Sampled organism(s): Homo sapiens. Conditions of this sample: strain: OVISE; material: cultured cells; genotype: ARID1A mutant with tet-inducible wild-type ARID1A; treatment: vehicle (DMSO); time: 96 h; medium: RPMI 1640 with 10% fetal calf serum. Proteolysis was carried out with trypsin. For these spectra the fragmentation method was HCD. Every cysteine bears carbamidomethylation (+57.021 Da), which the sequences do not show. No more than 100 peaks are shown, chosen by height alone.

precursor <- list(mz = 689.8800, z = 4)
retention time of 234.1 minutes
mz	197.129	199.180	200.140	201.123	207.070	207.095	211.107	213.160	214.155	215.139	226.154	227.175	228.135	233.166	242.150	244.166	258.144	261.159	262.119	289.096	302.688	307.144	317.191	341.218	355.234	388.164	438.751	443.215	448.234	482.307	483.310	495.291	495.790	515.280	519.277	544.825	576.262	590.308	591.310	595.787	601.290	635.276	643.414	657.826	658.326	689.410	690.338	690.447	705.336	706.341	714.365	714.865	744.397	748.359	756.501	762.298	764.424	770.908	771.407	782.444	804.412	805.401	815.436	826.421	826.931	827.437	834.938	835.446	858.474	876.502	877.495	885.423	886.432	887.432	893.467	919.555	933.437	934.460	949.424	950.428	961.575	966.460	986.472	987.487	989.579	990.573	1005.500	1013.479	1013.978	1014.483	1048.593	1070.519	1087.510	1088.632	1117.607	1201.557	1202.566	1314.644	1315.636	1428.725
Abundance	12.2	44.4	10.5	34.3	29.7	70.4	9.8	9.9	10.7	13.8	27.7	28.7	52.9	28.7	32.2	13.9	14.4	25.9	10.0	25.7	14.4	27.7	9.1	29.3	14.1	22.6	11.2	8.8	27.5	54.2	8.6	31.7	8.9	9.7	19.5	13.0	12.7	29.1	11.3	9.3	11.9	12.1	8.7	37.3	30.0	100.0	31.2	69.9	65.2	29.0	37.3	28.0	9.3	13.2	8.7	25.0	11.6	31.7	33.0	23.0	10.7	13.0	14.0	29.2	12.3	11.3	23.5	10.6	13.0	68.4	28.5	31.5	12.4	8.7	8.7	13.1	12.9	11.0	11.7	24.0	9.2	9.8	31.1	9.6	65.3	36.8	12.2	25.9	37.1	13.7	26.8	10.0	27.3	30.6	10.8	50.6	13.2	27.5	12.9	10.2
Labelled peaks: y2 +CK at 307.14, y5 +EQA at 635.28, y6 +L at 748.36, y7 +H at 885.42, y7²⁺ at 443.22, y8 +T at 986.47, y9 +T at 1087.51, y10 +N at 1201.56, y10²⁺ at 601.29, y11 +I at 1314.64, y11²⁺ at 657.83, y12²⁺ +I at 714.37, y13²⁺ +I at 770.91, y14²⁺ +Q at 834.94, b2 +KP at 226.15, b8 at 876.50, b8²⁺ at 438.75, b9 +L at 989.58, b9²⁺ at 495.29, b10 +V at 1088.63, b10²⁺ at 544.83, y14-NH3²⁺ at 826.42, b8-H2O at 858.47, a9 at 961.58, LVQ internal at 341.22, QII internal at 355.23, b9²⁺ M+1 at 495.79, y11²⁺ M+1 at 658.33, y12²⁺ M+1 at 714.87, y13²⁺ M+1 at 771.41, y14²⁺ M+1 at 835.45, y7 M+1 at 886.43, y7 M+2 at 887.43, y10 M+1 at 1202.57, y11 M+1 at 1315.64
Ranking:
#1 KPHIGLTELVQIIINTTHLEQACK 99%
Formula: C122H206N34O36S
Error: -5.3 ppm
Share of listed intensity explained: 37%
Bonds covered: 14 of 23
Taxon: Homo sapiens
Measured neutral mass: 2755.491 Da